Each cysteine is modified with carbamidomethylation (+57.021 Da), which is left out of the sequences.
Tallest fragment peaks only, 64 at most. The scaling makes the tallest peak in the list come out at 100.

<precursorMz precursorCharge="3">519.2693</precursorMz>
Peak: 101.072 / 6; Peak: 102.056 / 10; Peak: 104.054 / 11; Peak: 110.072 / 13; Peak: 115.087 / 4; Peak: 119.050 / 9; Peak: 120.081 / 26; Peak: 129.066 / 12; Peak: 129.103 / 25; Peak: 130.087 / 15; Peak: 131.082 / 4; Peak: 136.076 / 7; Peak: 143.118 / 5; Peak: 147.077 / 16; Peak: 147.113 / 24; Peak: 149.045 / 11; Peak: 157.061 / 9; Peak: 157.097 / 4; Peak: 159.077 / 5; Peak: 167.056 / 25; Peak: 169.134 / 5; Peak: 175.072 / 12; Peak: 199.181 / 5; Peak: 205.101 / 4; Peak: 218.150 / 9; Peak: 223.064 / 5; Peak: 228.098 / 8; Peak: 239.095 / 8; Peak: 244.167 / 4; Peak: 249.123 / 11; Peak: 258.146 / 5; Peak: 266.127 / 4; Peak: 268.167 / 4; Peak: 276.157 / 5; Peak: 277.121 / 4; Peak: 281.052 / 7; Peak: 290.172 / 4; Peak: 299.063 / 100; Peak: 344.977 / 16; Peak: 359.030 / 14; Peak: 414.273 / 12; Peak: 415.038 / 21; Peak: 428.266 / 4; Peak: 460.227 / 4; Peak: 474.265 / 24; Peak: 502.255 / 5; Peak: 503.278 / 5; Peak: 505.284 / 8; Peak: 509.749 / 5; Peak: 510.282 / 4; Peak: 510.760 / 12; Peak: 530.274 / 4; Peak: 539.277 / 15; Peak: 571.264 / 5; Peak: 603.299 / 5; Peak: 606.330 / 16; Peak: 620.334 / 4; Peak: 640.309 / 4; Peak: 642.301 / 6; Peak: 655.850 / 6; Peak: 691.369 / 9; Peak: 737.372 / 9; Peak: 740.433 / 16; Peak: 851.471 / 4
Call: SSAASFHQPTQPVAK (near certain)
Chemical formula: C68H106N20O22
Precursor error: +4.5 ppm
Intensity explained: 33%
Backbone bonds with an ion: 8 of 14
Species: Homo sapiens
Precursor neutral mass: 1554.786 Da
Fragment assignments: {"101.07": "imm. Q", "110.07": "imm. H", "120.08": "imm. F", "129.10": "y1-H2O", "130.09": "y1-NH3", "147.08": "a2", "147.11": "y1", "157.06": "b2-H2O", "175.07": "b2", "218.15": "y2", "228.10": "b3-H2O", "268.17": "int. PVA", "414.27": "y4", "503.28": "y9++", "620.33": "y11++", "655.85": "y12++", "691.37": "y13++", "740.43": "y7", "851.47": "y8-NH3"}

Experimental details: Sample organism: Homo sapiens. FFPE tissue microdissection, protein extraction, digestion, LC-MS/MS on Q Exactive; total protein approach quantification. Conditions of this sample: material: colorectal tissue, microdissected cells (FFPE); clinical group: normal mucosa. Fragmentation method: HCD.